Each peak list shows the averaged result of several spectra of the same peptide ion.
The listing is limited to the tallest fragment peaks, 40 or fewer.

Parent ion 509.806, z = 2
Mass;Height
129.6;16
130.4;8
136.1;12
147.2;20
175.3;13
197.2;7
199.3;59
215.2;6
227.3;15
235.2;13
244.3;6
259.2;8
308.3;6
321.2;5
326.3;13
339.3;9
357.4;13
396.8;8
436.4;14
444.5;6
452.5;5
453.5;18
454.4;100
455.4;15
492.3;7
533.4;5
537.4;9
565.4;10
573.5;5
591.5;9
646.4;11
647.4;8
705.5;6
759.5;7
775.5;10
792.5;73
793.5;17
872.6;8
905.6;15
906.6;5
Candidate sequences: {"LLSNHPPIK": "firm, 99%"}
PTMs: none | Elemental formula: C47H79N13O12 | Intensity explained: 75%
Fragment ions: 454.4 (y4), 792.5 (y7), 199.3 (a2), 147.2 (y1), 453.5 (y8(2+)), 793.5 (y7 13C), 227.3 (b2), 455.4 (y4 13C), 905.6 (y8), 436.4 (y4-H2O), 357.4 (y3), 775.5 (y7-NH3), 565.4 (b5), 339.3 (y3-H2O), 591.5 (y5), 537.4 (a5), 396.8 (y7(2+)), 872.6 (b8), 759.5 (b7), 705.5 (y6), 444.5 (y8-H2O(2+)), 573.5 (y5-H2O), 906.6 (y8 13C)

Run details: Biological source: Zea mays. The technique used to fragment the peptides was HCD. Fragment tolerance: 0.5 m/z.